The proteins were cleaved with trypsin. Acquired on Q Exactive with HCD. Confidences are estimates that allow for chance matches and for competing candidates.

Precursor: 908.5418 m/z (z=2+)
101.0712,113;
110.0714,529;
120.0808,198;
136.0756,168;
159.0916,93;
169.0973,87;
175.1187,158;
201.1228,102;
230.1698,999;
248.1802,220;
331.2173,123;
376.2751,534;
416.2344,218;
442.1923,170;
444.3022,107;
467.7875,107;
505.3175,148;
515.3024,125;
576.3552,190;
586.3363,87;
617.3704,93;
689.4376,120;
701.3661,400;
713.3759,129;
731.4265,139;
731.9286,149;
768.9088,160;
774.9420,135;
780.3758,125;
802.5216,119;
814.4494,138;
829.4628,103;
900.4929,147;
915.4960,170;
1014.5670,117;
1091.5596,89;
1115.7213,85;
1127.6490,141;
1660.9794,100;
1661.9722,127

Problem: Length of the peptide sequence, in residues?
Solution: Residues: 13.

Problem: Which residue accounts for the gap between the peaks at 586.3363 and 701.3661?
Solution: The spacing of 115.0298 matches aspartate (D), whose residue mass is 115.0269.

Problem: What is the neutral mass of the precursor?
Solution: 1815.069 Da, i.e. (m/z − 1.00728) × 2.

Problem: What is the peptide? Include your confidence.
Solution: (+229.16)-GEVADLTVLLAEK(+229.16)
Certainty: 99%

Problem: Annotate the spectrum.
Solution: whole tag at 230.1698; y1 at 376.2751; b2 at 416.2344; y2 at 505.3175; b3 at 515.3024; y3 at 576.3552; b4 at 586.3363; y4 at 689.4376; b5 at 701.3661; y5 at 802.5216; b6 at 814.4494; b7 at 915.4960; b8 at 1014.5670; y8 at 1115.7213; b9 at 1127.6490

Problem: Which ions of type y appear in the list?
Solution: y1, y2, y3, y4, y5 and y8.

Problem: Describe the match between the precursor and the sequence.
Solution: Since the calculated m/z is 908.5452, the error works out to -3.8 ppm.

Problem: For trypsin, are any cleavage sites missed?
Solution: It has none.